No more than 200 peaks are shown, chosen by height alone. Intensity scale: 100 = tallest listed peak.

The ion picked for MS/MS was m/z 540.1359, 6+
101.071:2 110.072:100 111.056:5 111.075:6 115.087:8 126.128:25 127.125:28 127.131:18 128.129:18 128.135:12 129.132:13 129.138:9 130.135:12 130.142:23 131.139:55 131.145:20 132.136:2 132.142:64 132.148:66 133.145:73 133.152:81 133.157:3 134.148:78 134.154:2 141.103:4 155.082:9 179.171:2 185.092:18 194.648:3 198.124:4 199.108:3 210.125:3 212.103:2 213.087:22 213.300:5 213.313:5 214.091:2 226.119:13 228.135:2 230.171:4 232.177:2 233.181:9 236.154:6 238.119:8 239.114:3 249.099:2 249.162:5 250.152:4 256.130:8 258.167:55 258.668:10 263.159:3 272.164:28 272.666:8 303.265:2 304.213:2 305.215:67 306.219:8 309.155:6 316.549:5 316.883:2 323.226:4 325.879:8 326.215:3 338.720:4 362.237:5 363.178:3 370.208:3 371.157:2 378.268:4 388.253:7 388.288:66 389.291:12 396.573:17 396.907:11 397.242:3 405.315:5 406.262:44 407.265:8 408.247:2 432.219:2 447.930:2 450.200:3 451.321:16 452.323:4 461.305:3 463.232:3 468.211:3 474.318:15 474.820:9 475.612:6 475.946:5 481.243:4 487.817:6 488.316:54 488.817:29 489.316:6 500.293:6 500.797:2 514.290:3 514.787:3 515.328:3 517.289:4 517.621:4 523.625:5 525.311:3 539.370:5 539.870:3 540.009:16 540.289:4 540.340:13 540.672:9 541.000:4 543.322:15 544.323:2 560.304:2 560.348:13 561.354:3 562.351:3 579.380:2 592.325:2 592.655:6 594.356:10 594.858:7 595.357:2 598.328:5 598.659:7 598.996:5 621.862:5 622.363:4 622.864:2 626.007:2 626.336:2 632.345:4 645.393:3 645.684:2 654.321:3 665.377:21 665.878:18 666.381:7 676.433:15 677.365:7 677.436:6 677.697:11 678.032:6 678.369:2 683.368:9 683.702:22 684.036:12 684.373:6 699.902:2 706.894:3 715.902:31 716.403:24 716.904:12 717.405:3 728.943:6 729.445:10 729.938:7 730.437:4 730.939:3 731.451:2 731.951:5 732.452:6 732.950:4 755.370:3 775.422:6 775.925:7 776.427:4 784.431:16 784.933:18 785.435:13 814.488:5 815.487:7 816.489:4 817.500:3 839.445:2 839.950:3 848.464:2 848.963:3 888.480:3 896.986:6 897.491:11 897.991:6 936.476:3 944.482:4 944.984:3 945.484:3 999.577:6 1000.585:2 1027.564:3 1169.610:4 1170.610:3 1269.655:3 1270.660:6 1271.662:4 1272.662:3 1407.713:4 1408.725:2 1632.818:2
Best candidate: [+304.2071]-THK[+304.2071]PDPGTPQHTSSRPPEPQK[+304.2071] via the M+1 peak
Estimated confidence: fair, 80%
Runners-up: [+304.2071]-THK[+304.2071]PDPGTPQ[+0.9840]HTSSRPPEPQK[+304.2071] (speculative, 10%)
A deamidated peptide is hard to tell from a heavier isotope of the unmodified one.
Marked peaks, assuming the first: 101.07 is immonium Q; 110.07 is immonium H; 111.08 is immonium H iso1; 126.13 is reporter; 127.13 is reporter; 127.13 is reporter; 128.13 is reporter; 128.14 is reporter; 129.13 is reporter; 129.14 is reporter; 130.14 is reporter; 130.14 is reporter; 131.14 is reporter; 131.15 is reporter; 132.14 is reporter; 132.14 is reporter; 132.15 is reporter; 133.15 is reporter; 133.15 is reporter; 133.16 is reporter; 134.15 is reporter; 134.15 is reporter; 155.08 is internal-PG; 185.09 is internal-PD-CO; 198.12 is internal-PQ-CO; 199.11 is internal-TP; 213.09 is internal-PD; 214.09 is internal-PD iso1; 226.12 is internal-PQ; 238.12 is internal-PGT-H2O; 239.11 is internal-HT; 256.13 is internal-PGT; 263.16 is b2-H2O(2+); 272.16 is b2(2+); 272.67 is b2(2+) iso1; 305.22 is whole tag; 306.22 is whole tag iso1; 325.88 is b3(3+); 326.22 is b3(3+) iso1; 338.72 is y3(2+); 363.18 is internal-PQH; 371.16 is internal-DPGT; 378.27 is a1; 396.57 is b5(3+); 396.91 is b5(3+) iso1; 397.24 is b5(3+) iso2; 406.26 is b1; 407.27 is b1 iso1; 432.22 is internal-TSSR; 447.93 is b7(3+); 451.32 is y1; 452.32 is y1 iso1; 468.21 is internal-PDPGT; 481.24 is internal-PGTPQ; 488.32 is b3(2+); 488.82 is b3(2+) iso1; 489.32 is b3(2+) iso2; 500.29 is y6(2+); 500.80 is y6(2+) iso1; 515.33 is a2; 525.31 is b2-H2O; 543.32 is b2; 544.32 is b2 iso1; 562.35 is y2-NH3; 579.38 is y2; 594.36 is b5(2+); 594.86 is b5(2+) iso1; 595.36 is b5(2+) iso2; 598.33 is y13(3+); 598.66 is y13(3+) iso1; 599.00 is y13(3+) iso2; 621.86 is y8(2+); 622.36 is y8(2+) iso1; 622.86 is y8(2+) iso2; 645.39 is internal-K[+304.2071]PD; 665.38 is y9(2+); 665.88 is y9(2+) iso1; 666.38 is y9(2+) iso2; 676.43 is y3; 677.44 is y3 iso1; 683.37 is y16(3+); 683.70 is y16(3+) iso1; 684.04 is y16(3+) iso2; 684.37 is y16(3+) iso3; 706.89 is y10-H2O(2+); 715.90 is y10(2+); 716.40 is y10(2+) iso1; 716.90 is y10(2+) iso2; 717.41 is y10(2+) iso3; 775.42 is y11-H2O(2+); 775.93 is y11-H2O(2+) iso1; 776.43 is y11-H2O(2+) iso2; 784.43 is y11(2+); 784.93 is y11(2+) iso1; 785.44 is y11(2+) iso2; 839.95 is y12-NH3(2+); 848.46 is y12(2+); 848.96 is y12(2+) iso1; 888.48 is y13-NH3(2+); 896.99 is y13(2+); 897.49 is y13(2+) iso1; 897.99 is y13(2+) iso2; 999.58 is y6; 1000.59 is y6 iso1

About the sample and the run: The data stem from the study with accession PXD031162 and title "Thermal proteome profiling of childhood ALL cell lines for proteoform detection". Species sampled: Homo sapiens. Sample details: material: cells; health: childhood B cell precursor acute lymphoblastic leukemia; extract: soluble protein after heat treatment; fraction: 55. Cleaved with trypsin. Instrument: Q Exactive HF; fragmentation: HCD.